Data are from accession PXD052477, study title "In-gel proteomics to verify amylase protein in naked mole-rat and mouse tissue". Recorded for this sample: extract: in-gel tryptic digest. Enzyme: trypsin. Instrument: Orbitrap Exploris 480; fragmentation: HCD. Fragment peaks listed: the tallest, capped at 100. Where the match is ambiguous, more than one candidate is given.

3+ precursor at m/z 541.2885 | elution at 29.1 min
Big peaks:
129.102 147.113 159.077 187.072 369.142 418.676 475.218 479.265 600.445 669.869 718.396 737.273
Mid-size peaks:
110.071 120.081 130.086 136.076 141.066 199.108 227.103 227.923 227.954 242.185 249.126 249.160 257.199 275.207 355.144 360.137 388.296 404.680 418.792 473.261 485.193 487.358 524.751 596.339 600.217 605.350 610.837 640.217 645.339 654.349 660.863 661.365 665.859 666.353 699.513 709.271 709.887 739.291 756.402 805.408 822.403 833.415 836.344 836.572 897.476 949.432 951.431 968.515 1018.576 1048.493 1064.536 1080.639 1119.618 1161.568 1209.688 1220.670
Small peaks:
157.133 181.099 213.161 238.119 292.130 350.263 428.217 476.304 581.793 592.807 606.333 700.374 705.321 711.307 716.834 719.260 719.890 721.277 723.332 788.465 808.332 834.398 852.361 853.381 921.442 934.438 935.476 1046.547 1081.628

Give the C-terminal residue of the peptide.
The residue is lysine (K).

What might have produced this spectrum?
- DAPEEEDHVLVLKK	99%

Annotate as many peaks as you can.
159.077 (a2), 129.102 (y1-H2O), 479.265 (y12^3), 718.396 (y12^2), 600.445 (y5), 737.273 (int PEEEDH), 147.113 (y1), 669.869 (y11^2), 187.072 (b2), 130.086 (y1-NH3), 600.217 (int PEEED), 275.207 (y2), 388.296 (y3), 110.071 (imm. H), 699.513 (y6), 605.350 (y10^2), 661.365 (y11-NH3^2), 660.863 (y11-H2O^2), 487.358 (y4), 596.339 (y10-H2O^2), 836.572 (y7), 1209.688 (y10), 418.792 (y7^2), 1080.639 (y9), 257.199 (y2-H2O), 709.887 (y12-NH3^2), 476.304 (y8^2), 350.263 (y6^2)